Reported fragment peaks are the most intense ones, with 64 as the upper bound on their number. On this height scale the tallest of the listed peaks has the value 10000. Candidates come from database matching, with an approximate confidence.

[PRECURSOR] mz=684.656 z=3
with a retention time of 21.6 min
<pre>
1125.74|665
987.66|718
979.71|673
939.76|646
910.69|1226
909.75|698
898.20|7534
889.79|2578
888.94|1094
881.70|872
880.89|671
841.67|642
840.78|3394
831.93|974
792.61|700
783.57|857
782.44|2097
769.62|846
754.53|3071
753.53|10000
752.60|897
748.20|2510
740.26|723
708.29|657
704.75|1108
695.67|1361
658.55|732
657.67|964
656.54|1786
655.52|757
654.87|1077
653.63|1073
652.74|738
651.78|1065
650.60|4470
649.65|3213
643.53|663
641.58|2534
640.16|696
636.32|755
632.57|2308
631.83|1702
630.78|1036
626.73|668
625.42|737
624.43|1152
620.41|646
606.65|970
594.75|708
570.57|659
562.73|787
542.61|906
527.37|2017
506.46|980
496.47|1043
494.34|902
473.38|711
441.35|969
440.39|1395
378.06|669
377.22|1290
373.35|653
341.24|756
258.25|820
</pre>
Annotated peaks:
m/z 440.39: y4
m/z 527.37: y5 +S
m/z 656.54: y6 +E
m/z 753.53: y7 +P
m/z 377.22: y7++
m/z 881.70: y8 +Q
m/z 630.78: y11++ +K[+8.0142]EN
m/z 704.75: y12++ +F
m/z 748.20: y13++ +S
m/z 840.78: y15++ +GQ
m/z 898.20: y16++ +D
m/z 258.25: b2 +AW
m/z 373.35: b3 +D
m/z 792.61: b7
m/z 650.60: b11++
m/z 695.67: y12-H2O++
m/z 910.69: b8-H2O
m/z 641.58: b11-H2O++
m/z 657.67: y6 13C
m/z 754.53: y7 13C
Best candidate: AWDGQSFK[+8.0142]ENQPESPSAR[+10.0083]
Chance of being right: 99%
Other possibilities: none
Modifications: a heavy SILAC label on K8 and a heavy SILAC label on R18; Molecular formula: C75[13C]12H128N20[15N]6O31; Bonds covered: 10 of 17; Protein: Ribosomal biogenesis protein LAS1L (Las1l, A2BE28); Precursor neutral mass: 2050.946 Da

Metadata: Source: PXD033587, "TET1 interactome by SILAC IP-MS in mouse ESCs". Organism of origin: Mus musculus. Experimental condition: material: embryonic stem cells; silac mix: empty vector IP (light) vs Tet1 FLAG IP (heavy). The peptides result from digestion with trypsin. Recorded with CID fragmentation (instrument: LTQ Orbitrap Velos). Fragments were measured at unit resolution, so match them within 0.5 m/z.